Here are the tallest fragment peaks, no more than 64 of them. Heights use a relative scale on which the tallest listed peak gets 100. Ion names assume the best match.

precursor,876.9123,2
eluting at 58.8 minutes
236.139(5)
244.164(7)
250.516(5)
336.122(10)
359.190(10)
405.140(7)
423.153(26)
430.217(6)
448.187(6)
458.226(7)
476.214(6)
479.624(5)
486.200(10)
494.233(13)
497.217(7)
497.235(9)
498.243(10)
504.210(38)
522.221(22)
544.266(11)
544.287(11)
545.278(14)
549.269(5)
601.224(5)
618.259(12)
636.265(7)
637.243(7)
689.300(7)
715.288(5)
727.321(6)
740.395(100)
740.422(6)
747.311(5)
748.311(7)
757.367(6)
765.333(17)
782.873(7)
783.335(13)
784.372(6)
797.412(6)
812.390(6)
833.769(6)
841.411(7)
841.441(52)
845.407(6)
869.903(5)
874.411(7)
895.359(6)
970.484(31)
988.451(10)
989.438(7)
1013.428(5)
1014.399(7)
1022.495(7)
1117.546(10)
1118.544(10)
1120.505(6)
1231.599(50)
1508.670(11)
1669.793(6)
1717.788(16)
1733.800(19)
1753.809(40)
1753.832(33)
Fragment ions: 244.164 y2, 336.122 b3, 359.190 y3, 405.140 b4-H2O, 423.153 b4, 448.187 internal M(ox)SVN, 458.226 b5-CH4SO, 497.235 internal PVNAD, 504.210 b5-H2O, 522.221 b5, 544.266 y5, 618.259 b6-H2O, 636.265 b6, 740.395 y7, 765.333 b7-H2O, 782.873 y14++, 783.335 b7, 841.441 y8, 895.359 b8-NH3, 970.484 y9, 1013.428 b9, 1117.546 y10, 1118.544 y10 isotope, 1231.599 y11
Leading candidate: STM(ox)SVNFETPVNADPK (0.99)
Intensity explained: 57% | Backbone bonds with an ion: 11 of 15 | Order taken from the database: S1-T2, P10-V11, N12-A13, P15-K16

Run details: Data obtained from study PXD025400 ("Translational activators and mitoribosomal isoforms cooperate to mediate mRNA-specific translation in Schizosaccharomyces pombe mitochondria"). Organism: Schizosaccharomyces pombe 927. Sample conditions: material: mitochondria; extract: anti-cMyc immunoprecipitate. Peptides were produced with trypsin as the protease. Run on timsTOF Pro.